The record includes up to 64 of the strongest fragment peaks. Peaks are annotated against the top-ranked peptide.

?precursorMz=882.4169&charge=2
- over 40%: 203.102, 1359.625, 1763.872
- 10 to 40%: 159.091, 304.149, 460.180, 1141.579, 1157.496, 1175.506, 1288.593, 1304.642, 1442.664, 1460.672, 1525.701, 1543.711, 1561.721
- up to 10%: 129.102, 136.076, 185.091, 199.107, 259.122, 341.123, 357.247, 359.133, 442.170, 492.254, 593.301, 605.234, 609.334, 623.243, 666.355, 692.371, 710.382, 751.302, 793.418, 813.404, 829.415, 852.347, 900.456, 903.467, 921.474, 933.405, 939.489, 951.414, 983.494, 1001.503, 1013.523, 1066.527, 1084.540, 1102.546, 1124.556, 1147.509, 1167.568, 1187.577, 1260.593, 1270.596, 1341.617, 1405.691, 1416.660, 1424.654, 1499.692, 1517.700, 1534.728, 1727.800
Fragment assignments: 203.102 y2 +PS | 304.149 y3 +T | 813.404 y8 | 1013.523 y10 +TV | 1141.579 y11 +Q | 1304.642 y12 +Y | 1405.691 y13 +T | 359.133 b3 +GDW | 460.180 b4 +T | 623.243 b5 +Y | 751.302 b6 +Q | 852.347 b7 +T | 951.414 b8 +V | 1175.506 b10 +SH | 1288.593 b11 +L | 1359.625 b12 +A | 1460.672 b13 +T | 1561.721 b14 +T | 185.091 y2-H2O | 1124.556 y11-NH3 | 341.123 b3-H2O | 442.170 b4-H2O | 605.234 b5-H2O | 933.405 b8-H2O | 1157.496 b10-H2O | 1341.617 b12-H2O | 1442.664 b13-H2O | 1543.711 b14-H2O | 1147.509 a10 | 1260.593 a11 | 199.107 TP internal | 136.076 immonium Y | 159.091 immonium W
Match: GDWTYQTVSHLATTPS, 0.99
Mods: none
Backbone bonds with an ion: 11 of 15
Neutral mass: 1762.819 Da
Residues the ladder does not order: G1-W3, S9-H10, P15-S16

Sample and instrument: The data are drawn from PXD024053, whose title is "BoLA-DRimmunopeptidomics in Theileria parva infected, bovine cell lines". Sampled organism(s): Bos taurus. The workflow contained no protease digestion step.